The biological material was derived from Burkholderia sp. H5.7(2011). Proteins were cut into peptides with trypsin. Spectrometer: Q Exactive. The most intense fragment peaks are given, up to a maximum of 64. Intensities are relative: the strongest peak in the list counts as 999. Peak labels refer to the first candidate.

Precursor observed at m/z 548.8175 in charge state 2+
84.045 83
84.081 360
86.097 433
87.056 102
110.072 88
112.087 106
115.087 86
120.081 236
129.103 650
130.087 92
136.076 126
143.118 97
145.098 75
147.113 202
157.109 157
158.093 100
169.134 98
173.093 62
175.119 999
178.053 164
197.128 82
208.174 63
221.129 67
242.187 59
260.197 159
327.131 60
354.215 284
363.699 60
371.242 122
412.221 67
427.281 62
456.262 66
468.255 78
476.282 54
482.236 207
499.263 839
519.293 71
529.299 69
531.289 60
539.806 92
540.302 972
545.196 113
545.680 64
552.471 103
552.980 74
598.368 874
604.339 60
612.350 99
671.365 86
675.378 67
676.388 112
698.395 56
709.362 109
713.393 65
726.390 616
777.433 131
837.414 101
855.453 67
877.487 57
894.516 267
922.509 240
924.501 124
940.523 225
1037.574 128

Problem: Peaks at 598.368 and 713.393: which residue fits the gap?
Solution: Gap of 115.025 observed, consistent with residue mass 115.027 for aspartate (D).

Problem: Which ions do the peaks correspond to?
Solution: y1 +R 175.119 | y3 +PV 371.242 | y5 +IN 598.368 | y6 +D 713.393 | y9 +GGL 940.523 | b5 499.263 | b6 +I 612.350 | b7 +N 726.390 | b7++ 363.699 | b8++ +P 412.221 | b9 +V 922.509 | y1-H2O 157.109 | y1-NH3 158.093 | y3-NH3 354.215 | y4-NH3 468.255 | b5-NH3 482.236 | b7-NH3 709.362 | a7 698.395 | a9 894.516 | parent-H2O++ 539.806 | parent-NH3++ 540.302 | internal PV-CO 169.134 | internal PV 197.128 | imm L/I 86.097 | imm N 87.056 | imm R-NH3 112.087

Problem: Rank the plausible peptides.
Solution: RGGLDINPVR (0.99)